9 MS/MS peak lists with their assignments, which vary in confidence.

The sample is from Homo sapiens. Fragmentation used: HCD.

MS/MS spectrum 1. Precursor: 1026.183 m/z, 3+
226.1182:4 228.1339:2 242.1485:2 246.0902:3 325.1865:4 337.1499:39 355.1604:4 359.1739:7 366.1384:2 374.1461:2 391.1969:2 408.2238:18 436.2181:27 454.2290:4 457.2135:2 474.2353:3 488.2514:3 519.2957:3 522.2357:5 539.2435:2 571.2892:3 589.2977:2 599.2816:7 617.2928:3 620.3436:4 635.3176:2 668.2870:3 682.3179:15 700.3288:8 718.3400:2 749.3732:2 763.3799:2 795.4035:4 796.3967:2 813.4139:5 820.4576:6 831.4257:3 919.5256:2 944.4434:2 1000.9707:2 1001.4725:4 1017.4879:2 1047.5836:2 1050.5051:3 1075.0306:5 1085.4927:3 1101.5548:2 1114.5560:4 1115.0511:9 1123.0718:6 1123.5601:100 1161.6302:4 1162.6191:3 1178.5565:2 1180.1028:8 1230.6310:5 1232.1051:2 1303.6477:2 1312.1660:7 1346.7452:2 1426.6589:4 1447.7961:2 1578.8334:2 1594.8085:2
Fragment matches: y12 = 1346.7452 | y13 +T = 1447.7961 | y14 +M = 1578.8334 | y19(2+) = 1075.0306 | y20(2+) +P = 1123.5601 | y21(2+) +L = 1180.1028 | y22(2+) +T = 1230.6310 | y23(2+) +Y = 1312.1660 | b3 +EPQ = 355.1604 | b4 +V = 454.2290 | b5 +Y = 617.2928 | b6 +T = 718.3400 | b7 +L = 831.4257 | y20-18(2+) = 1114.5560 | y20-17(2+) = 1115.0511 | y23-17(2+) = 1303.6477 | b3-18 = 337.1499 | b4-18 = 436.2181 | b5-18 = 599.2816 | b6-18 = 700.3288 | b7-18 = 813.4139 | a5 = 589.2977 | internal PQ = 226.1182 | internal QV = 228.1339 | internal PQV = 325.1865 | internal QVY = 391.1969 | internal TC(+57.02)LV = 474.2353 | internal PQVY = 488.2514 | internal PPSQE = 539.2435 | internal PPSQEE = 668.2870
First choice: EPQVYTLPPSQEEMTKNQVSLTC(+57.02)LVKG (fairly confident, 90%)
Matched intensity: 68% | Organism: Homo sapiens | Precursor neutral mass: 3075.527 Da

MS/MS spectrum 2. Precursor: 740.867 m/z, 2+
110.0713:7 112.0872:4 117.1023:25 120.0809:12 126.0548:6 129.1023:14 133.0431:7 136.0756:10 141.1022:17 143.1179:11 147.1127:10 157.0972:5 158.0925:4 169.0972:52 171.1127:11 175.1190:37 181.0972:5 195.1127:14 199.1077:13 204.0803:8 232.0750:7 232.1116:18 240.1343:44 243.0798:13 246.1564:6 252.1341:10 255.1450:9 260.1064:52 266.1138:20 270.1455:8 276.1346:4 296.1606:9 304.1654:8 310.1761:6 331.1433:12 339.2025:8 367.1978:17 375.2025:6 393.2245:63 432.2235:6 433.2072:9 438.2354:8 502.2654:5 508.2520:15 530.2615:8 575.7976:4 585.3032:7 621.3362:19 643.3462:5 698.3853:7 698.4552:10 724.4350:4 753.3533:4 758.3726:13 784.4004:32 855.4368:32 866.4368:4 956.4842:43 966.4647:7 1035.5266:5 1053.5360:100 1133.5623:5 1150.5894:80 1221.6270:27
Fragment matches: y1 +R = 175.1190 | y2 +A = 246.1564 | y3 +F = 393.2245 | y4 +D = 508.2520 | y5 +I = 621.3362 | y6 +Y = 784.4004 | y7 +A = 855.4368 | y8 +T = 956.4842 | y9 +P = 1053.5360 | y10 +P = 1150.5894 | y10(2+) = 575.7976 | y11 +A = 1221.6270 | b2 +VC(+57.02) = 260.1064 | b3 +A = 331.1433 | y1-17 = 158.0925 | y9-18 = 1035.5266 | y10-17 = 1133.5623 | a2 = 232.1116 | internal AP-28 = 141.1022 | internal AP = 169.0972 | internal PT-28 = 171.1127 | internal PT-18 = 181.0972 | internal PP = 195.1127 | internal PT = 199.1077 | internal C(+57.02)A-28 = 204.0803 | internal C(+57.02)A = 232.0750 | internal PTA-18 = 252.1341 | internal PTA = 270.1455 | internal PPT = 296.1606 | internal APPT = 367.1978 | internal PTAY = 433.2072 | internal PPTAY = 530.2615 | internal PPTAYI = 643.3462 | imm R-17 = 112.0872 | imm F = 120.0809 | imm C(cam) = 133.0431 | imm Y = 136.0756
First choice: VC(+57.02)APPTAYIDFAR (confident, 99%)
Matched intensity: 74% | Organism: Homo sapiens | Precursor neutral mass: 1479.719 Da

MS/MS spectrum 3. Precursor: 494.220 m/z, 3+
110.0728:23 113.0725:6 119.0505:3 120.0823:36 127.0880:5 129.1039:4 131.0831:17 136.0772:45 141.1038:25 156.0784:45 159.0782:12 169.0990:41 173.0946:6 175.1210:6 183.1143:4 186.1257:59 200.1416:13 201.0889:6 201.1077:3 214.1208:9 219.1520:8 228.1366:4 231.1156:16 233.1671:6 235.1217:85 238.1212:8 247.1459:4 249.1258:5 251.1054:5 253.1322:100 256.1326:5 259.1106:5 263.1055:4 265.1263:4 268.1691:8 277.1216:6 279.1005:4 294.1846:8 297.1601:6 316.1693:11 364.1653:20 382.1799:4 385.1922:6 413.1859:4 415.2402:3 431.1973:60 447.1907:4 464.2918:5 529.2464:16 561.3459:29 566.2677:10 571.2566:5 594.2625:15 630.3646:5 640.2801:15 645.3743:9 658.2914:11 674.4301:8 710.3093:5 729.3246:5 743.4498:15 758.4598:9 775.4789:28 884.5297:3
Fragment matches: y1 +H = 156.0784 | y2 +P = 253.1322 | y3 +E = 382.1799 | y4 +F = 529.2464 | y4(2+) = 265.1263 | y5 +E = 658.2914 | y6 +A = 729.3246 | b2 +AS = 159.0782 | b3 +P = 256.1326 | y2-18 = 235.1217 | y3-18 = 364.1653 | y5-18 = 640.2801 | b3-18 = 238.1212 | b6-18 = 571.2566 | a2 = 131.0831 | a3 = 228.1366 | internal PAF = 316.1693 | internal PAFD = 431.1973 | internal PAFDY = 594.2625 | imm H = 110.0728 | imm F = 120.0823 | imm Y = 136.0772
First choice: ASPAFDYAEFEPH (confident, 99%)
Matched intensity: 56% | Organism: Homo sapiens | Precursor neutral mass: 1479.638 Da

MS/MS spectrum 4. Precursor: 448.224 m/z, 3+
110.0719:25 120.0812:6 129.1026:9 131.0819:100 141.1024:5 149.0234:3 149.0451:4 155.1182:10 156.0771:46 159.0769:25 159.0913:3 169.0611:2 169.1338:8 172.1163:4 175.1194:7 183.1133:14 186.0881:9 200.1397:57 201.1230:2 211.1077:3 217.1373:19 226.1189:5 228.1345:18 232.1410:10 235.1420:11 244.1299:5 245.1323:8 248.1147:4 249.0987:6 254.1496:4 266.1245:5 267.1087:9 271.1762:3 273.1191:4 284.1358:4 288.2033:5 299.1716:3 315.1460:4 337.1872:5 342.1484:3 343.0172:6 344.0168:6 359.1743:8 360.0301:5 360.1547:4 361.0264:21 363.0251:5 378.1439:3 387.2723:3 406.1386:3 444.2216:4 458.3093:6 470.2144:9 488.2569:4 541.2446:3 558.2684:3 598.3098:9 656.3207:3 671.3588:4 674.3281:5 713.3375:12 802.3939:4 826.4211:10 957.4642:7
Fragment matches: y1 +H = 156.0771 | y2 +Q = 284.1358 | y3 +W = 470.2144 | y4 +K = 598.3098 | y5 +D = 713.3375 | y6 +L = 826.4211 | y7 +M = 957.4642 | b2 +SA = 159.0769 | b3 +N = 273.1191 | y2-18 = 266.1245 | y2-17 = 267.1087 | a2 = 131.0819 | internal AN = 186.0881 | internal NI-28 = 200.1397 | internal IM-28 = 217.1373 | internal NI = 228.1345 | internal DK = 244.1299 | internal IM = 245.1323 | internal ANI = 299.1716 | internal WQ = 315.1460 | internal NIM = 359.1743 | internal MLDK = 488.2569 | internal DKWQ = 558.2684 | imm H = 110.0719 | imm W = 159.0913
First choice: SANIMLDKWQH (confident, 99%)
Matched intensity: 65% | Organism: Homo sapiens | Precursor neutral mass: 1341.650 Da

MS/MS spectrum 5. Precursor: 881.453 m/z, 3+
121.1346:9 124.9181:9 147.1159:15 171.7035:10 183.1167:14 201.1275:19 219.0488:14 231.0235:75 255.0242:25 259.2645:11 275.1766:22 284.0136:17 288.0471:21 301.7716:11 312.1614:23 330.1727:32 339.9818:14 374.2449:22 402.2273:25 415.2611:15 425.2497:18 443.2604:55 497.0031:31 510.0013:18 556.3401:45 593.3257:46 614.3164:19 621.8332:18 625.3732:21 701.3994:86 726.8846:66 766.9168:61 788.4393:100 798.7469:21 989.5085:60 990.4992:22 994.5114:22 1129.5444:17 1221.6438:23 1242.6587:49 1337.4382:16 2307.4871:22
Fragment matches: y2 +QK = 275.1766 | y3 +V = 374.2449 | y9 = 989.5085
First choice: C(+57.02)KLSELLSLDLQGPVSNSPTEVQK (tentative, 55%); or SLSSAINASTGNYLLESVNKLFGEK (doubtful, 5%)
Another sequence also explains some of the peaks.
Precursor neutral mass: 2641.337 Da

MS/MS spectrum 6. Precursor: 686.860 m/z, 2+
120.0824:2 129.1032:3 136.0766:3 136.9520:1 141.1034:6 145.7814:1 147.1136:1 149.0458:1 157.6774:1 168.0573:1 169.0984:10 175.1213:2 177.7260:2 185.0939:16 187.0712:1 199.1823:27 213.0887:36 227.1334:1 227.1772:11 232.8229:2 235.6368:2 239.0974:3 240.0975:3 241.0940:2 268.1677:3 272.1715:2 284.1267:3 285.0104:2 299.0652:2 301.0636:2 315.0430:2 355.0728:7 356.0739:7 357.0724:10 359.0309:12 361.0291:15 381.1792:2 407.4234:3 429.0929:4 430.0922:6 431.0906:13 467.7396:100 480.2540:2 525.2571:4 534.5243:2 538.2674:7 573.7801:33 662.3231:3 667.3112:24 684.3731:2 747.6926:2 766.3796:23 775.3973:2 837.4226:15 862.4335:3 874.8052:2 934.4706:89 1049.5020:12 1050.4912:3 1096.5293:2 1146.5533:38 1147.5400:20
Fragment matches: y1 +R = 175.1213 | y4 +ESF = 538.2674 | y5 +E = 667.3112 | y6 +V = 766.3796 | y7 +A = 837.4226 | y8 +P = 934.4706 | y8(2+) = 467.7396 | y9 +D = 1049.5020 | y9(2+) = 525.2571 | y10 +P = 1146.5533 | y10(2+) = 573.7801 | b2 +LL = 227.1772 | a2 = 199.1823 | internal PA-28 = 141.1034 | internal PA = 169.0984 | internal PD-28 = 185.0939 | internal PD = 213.0887 | internal PAV = 268.1677 | internal DPA = 284.1267 | internal PDPA = 381.1792 | imm F = 120.0824
First choice: LLPDPAVEESFR (fairly confident, 90%)
Matched intensity: 75% | Organism: Homo sapiens | Precursor neutral mass: 1371.705 Da

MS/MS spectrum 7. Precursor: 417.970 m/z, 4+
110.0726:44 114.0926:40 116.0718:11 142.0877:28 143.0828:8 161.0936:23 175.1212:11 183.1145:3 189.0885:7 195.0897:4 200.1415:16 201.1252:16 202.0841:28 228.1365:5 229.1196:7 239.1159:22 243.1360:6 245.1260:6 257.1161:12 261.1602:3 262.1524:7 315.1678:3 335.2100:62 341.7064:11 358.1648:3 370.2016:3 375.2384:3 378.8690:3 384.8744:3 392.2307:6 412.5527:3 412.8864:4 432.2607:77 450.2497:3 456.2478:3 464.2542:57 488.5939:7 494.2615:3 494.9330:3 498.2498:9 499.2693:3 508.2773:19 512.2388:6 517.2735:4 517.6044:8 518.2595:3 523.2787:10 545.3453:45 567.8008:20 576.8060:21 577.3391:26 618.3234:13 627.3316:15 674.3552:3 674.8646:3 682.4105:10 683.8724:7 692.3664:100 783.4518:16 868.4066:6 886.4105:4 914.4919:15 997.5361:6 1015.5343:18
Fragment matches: y1 +R = 175.1212 | y2 +S = 262.1524 | y3 +I = 375.2384 | y4 +G = 432.2607 | y5 +L = 545.3453 | y6 +H = 682.4105 | y6(2+) = 341.7064 | y6(3+) = 228.1365 | y7 +T = 783.4518 | y7(2+) = 392.2307 | y8 +M = 914.4919 | y9 +T = 1015.5343 | y9(2+) = 508.2773 | y10(2+) +H = 576.8060 | y10(3+) = 384.8744 | y11(2+) +T = 627.3316 | y12(2+) +L = 683.8724 | y12(3+) = 456.2478 | y13(3+) +N = 494.2615 | y14(3+) +S = 523.2787 | b2 +TS = 189.0885 | b5 +NLT = 517.2735 | b8 +HTM = 886.4105 | y2-17 = 245.1260 | y9-18 = 997.5361 | y9-18(2+) = 499.2693 | y10-18(2+) = 567.8008 | y11-18(2+) = 618.3234 | y12-18(2+) = 674.8646 | b8-18 = 868.4066 | a2 = 161.0936 | internal IS-18 = 183.1145 | internal IS = 201.1252 | internal SN = 202.0841 | internal TH = 239.1159 | internal SNL = 315.1678 | imm H = 110.0726
First choice: TSNLTHTMTHLGISR (confident, 99%)
Matched intensity: 54% | Organism: Homo sapiens | Precursor neutral mass: 1667.851 Da

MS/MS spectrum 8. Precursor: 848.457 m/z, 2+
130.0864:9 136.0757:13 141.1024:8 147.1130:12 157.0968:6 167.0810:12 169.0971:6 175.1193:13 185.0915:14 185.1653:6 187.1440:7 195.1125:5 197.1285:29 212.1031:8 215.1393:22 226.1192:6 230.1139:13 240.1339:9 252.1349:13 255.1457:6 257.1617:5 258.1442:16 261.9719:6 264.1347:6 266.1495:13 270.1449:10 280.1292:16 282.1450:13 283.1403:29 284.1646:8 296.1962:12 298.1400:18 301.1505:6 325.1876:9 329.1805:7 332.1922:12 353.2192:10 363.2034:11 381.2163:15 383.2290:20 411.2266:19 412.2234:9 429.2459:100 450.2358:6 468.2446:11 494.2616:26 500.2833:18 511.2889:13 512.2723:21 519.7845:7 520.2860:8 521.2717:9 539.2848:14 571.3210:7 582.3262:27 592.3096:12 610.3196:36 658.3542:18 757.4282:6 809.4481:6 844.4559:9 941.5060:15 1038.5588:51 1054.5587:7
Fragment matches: y1 +K = 147.1130 | y3 +GQ = 332.1922 | y4 +P = 429.2459 | y5 +A = 500.2833 | y6 +A = 571.3210 | y7 +S = 658.3542 | y8 +V = 757.4282 | y9 +S = 844.4559 | y10 +P = 941.5060 | y11 +P = 1038.5588 | y11(2+) = 519.7845 | y1-17 = 130.0864 | y2-18 = 257.1617 | y2-17 = 258.1442 | y4-17 = 412.2234 | b3-17 = 298.1400 | b4-17 = 411.2266 | b5-18 = 511.2889 | b5-17 = 512.2723 | internal SAA-18 = 212.1031 | internal APG = 226.1192 | internal SAA = 230.1139 | internal AAP = 240.1339 | internal PPS-18 = 264.1347 | internal PPS = 282.1450 | internal PGQ = 283.1403 | internal VSAA = 329.1805 | internal PPSV = 381.2163 | internal PPSVS = 468.2446 | internal PPSVSA = 539.2848 | y11(2+) isotope = 520.2860
First choice: QSVLTQPPSVSAAPGQK via the M+1 peak (fairly confident, 90%)
Matched intensity: 55% | Organism: Homo sapiens | Precursor neutral mass: 1694.899 Da (M+1 peak)

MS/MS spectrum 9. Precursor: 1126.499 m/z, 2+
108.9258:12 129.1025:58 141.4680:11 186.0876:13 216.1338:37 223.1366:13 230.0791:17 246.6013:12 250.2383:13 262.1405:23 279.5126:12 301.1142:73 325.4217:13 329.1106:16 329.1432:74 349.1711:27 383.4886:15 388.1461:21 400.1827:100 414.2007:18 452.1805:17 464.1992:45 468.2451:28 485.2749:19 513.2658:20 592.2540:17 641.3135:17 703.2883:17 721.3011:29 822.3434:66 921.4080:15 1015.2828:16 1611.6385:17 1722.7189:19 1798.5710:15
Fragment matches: y2 +KD = 262.1405 | y3 +S = 349.1711 | y4 +D = 464.1992 | y5 +Q = 592.2540 | y6 +E = 721.3011 | y7 +T = 822.3434 | y8 +V = 921.4080 | y15 = 1611.6385 | b3 +VDN = 329.1432 | b4 +A = 400.1827 | b5 +L = 513.2658 | b6 +Q = 641.3135 | y6-18 = 703.2883 | y16-17 = 1722.7189 | internal NA = 186.0876 | internal SK = 216.1338 | internal DNA = 301.1142 | internal QSGN(+0.98) = 388.1461
First choice: VDNALQSGN(+0.98)SQESVTEQDSKD (tentative, 55%); or VDNALQSGNSQ(+0.98)ESVTEQDSKD (tentative, 40%)
Too few site-determining ions to place the modification firmly.
Precursor neutral mass: 2250.983 Da